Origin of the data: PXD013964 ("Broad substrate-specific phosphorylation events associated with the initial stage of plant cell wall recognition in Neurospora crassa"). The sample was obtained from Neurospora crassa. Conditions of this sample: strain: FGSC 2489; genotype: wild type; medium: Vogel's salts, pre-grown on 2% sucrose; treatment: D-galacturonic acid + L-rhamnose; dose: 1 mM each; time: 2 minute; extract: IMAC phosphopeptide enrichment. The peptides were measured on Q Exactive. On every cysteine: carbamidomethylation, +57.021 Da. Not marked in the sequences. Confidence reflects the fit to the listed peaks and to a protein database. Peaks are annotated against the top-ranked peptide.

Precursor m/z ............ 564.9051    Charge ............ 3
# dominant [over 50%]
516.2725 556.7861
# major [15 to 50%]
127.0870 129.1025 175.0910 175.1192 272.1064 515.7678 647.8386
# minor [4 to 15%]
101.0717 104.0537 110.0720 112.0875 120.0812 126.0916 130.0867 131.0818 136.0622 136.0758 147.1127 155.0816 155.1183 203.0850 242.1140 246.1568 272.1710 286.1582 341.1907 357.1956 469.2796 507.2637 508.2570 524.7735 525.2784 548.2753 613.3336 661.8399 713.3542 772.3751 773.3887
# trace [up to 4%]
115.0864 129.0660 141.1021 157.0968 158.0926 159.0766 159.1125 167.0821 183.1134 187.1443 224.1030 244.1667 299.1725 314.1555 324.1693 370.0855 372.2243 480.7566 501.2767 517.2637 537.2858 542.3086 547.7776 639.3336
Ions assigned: 175.1192 [y1+], 246.1568 [y2+], 203.0850 [b2+], 370.0855 [b3+], 158.0926 [y1-NH3+], 224.1030 [y4-NH3++], 517.2637 [y5-H2O+], 772.3751 [y8-H3PO4+], 508.2570 [y10-H3PO4++], 556.7861 [y11-H3PO4++], 613.3336 [y12-H3PO4++], 272.1064 [b3-H3PO4+], 175.0910 [a2+], 341.1907 [int. PSR], 104.0537 [imm. M], 112.0875 [imm. R-NH3], 773.3887 [y8-H3PO4+ isotope]
Best match: AMS(+79.97)LPSRPGT(+79.97)AMSAR
Probability correct: 45%
Not ruled out: AMS(+79.97)LPSRPGTAMS(+79.97)AR - 45%; AMS(+79.97)LPS(+79.97)RPGTAMSAR - 5%
Measured neutral mass: 1691.693 Da